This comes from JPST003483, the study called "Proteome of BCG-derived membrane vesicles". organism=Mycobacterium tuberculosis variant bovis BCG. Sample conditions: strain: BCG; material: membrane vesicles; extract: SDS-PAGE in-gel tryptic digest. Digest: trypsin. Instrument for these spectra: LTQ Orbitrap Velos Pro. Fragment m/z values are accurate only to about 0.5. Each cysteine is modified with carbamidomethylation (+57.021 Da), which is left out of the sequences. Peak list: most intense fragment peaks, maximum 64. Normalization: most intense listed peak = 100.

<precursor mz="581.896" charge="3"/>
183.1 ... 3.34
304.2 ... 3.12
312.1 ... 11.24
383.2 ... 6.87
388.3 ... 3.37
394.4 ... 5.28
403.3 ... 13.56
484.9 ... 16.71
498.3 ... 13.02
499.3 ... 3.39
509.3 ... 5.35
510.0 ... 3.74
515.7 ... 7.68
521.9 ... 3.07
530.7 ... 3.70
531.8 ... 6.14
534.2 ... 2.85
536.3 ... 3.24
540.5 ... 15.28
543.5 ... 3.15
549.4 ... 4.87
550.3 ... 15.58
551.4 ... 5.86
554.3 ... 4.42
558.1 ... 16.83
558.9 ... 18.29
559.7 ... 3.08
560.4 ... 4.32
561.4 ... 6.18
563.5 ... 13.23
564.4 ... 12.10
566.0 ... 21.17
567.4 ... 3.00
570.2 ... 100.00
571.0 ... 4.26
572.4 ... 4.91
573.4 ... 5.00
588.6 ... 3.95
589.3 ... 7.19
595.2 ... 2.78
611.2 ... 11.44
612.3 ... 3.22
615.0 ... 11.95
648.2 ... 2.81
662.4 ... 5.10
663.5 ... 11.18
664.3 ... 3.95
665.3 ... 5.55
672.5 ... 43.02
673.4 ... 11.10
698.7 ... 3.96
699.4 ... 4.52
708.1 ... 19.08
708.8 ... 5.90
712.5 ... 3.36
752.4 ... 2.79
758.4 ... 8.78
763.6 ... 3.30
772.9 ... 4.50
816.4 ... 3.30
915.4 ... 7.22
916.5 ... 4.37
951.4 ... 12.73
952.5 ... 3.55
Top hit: EAEADLFYSDFVER + an iron(III) ion in place of three protons (+52.911 Da) (site open)
Posterior probability: 90%
Precursor neutral mass: 1742.666 Da
Ion assignments:
- 183.1: b2-H2O
- 304.2: y2
- 312.1: b3-H2O
- 383.2: b4-H2O
- 403.3: y3
- 540.5: b9 2+
- 550.3: y4
- 551.4: y4 M+1
- 663.5: y10-H2O 2+
- 665.3: y5
- 672.5: y10 2+
- 708.1: y11 2+
- 752.4: y6
- 915.4: y7
- 916.5: y7 M+1